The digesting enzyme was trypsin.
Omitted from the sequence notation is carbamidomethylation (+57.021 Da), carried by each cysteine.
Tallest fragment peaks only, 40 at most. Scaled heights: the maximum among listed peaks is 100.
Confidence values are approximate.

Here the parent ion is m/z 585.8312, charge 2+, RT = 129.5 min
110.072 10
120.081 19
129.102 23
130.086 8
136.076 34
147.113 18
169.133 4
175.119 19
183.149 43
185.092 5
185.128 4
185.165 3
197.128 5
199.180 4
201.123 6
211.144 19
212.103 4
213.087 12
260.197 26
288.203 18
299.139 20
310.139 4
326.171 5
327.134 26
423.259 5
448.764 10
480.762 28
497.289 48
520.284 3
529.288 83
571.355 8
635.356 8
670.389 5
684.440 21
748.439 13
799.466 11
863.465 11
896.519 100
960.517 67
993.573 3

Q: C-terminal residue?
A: Arginine, written R.

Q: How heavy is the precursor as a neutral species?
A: It is 1169.648 Da, since (m/z − 1.00728) × 2 gives that value.

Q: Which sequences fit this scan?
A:
1. LPPDLSM[Oxidation]IIR - very strong, 99%

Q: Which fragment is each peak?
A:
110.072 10 n/a
120.081 19 n/a
129.102 23 n/a
130.086 8 n/a
136.076 34 n/a
147.113 18 n/a
169.133 4 n/a
175.119 19 y1
183.149 43 a2
185.092 5 internal-PD-CO
185.128 4 n/a
185.165 3 n/a
197.128 5 n/a
199.180 4 n/a
201.123 6 internal-LS
211.144 19 b2
212.103 4 n/a
213.087 12 internal-PD
260.197 26 n/a
288.203 18 y2
299.139 20 n/a
310.139 4 internal-PPD
326.171 5 internal-PDL
327.134 26 n/a
423.259 5 n/a
448.764 10 y8-CH4SO 2+
480.762 28 y8 2+
497.289 48 y9-CH4SO 2+
520.284 3 y9-H2O 2+
529.288 83 y9 2+
571.355 8 y5-CH4SO
635.356 8 y5
670.389 5 n/a
684.440 21 y6-CH4SO
748.439 13 y6
799.466 11 y7-CH4SO
863.465 11 y7
896.519 100 y8-CH4SO
960.517 67 y8
993.573 3 y9-CH4SO

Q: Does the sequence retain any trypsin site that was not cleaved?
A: No missed cleavages.